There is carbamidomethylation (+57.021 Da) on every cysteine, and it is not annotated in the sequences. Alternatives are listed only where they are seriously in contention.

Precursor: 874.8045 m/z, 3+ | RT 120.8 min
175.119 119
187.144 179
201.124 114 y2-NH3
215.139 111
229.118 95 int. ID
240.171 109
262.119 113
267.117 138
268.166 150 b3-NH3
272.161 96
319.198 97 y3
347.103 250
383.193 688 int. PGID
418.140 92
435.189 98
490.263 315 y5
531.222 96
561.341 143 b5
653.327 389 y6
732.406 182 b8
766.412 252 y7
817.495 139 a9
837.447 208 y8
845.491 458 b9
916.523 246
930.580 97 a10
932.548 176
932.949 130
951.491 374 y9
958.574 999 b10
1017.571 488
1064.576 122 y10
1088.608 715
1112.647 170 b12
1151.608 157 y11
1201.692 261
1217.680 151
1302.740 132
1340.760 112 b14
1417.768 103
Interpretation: KGVYIGGGILPGIDMSINALYGNTAK
Confidence in the match: confident, 99%
Modifications: none
Formula: C118H192N30O35S
Calculated monoisotopic mass: 2621.3887 Da
Mass error: +1.1 ppm
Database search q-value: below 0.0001
Protein: Type III pantothenate kinase (coaX, Q8RFE4)
Protein's organism: Fusobacterium nucleatum
Neutral mass: 2621.392 Da
Order not shown by the fragments: K1-I5, P11-G12, I13-D14, G22-N23, T24-K26
Further peaks fit a co-eluting peptide: FGGADTLATSNTIAAAIR, 2+, precursor 875.46. Ions: y1 175.119, b3 262.119, y9 916.523, y10 1017.571, y11 1088.608, y12 1201.692, y13 1302.740, y14 1417.768

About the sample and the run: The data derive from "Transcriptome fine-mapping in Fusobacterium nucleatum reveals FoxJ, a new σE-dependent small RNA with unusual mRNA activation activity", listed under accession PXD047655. Sample source (organism): Fusobacterium nucleatum subsp. nucleatum ATCC 23726. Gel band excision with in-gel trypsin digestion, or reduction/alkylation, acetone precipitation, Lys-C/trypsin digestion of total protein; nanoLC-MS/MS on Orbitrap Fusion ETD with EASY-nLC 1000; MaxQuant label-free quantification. The digest was prepared with trypsin. Instrument: Orbitrap Fusion, HCD.